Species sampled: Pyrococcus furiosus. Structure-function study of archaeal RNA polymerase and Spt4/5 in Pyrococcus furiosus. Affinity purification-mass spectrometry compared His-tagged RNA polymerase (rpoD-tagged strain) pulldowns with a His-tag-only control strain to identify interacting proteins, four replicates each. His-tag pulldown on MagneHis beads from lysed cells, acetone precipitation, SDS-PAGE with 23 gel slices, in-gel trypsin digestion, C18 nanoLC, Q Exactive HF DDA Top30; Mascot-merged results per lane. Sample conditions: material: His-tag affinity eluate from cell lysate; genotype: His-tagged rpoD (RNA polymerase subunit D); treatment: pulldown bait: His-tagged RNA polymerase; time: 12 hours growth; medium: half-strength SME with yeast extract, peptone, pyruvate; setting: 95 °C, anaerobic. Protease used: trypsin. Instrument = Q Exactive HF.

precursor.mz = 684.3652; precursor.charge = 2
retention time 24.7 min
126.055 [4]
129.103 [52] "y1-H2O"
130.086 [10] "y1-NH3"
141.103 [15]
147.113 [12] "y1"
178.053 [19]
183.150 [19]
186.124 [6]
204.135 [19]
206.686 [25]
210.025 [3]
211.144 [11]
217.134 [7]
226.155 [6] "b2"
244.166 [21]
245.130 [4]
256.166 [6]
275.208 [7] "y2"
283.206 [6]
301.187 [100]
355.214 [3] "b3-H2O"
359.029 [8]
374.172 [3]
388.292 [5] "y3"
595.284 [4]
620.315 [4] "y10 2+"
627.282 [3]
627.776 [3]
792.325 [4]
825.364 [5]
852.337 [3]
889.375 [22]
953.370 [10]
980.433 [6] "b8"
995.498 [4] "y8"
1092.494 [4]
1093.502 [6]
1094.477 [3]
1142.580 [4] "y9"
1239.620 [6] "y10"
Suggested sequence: KPFESFEDLKK
Reliability: 99%
Theoretical neutral mass: 1366.7133 Da | Share of listed intensity explained: 26% | Organism: Pyrococcus furiosus | Observed mass: 1366.716 Da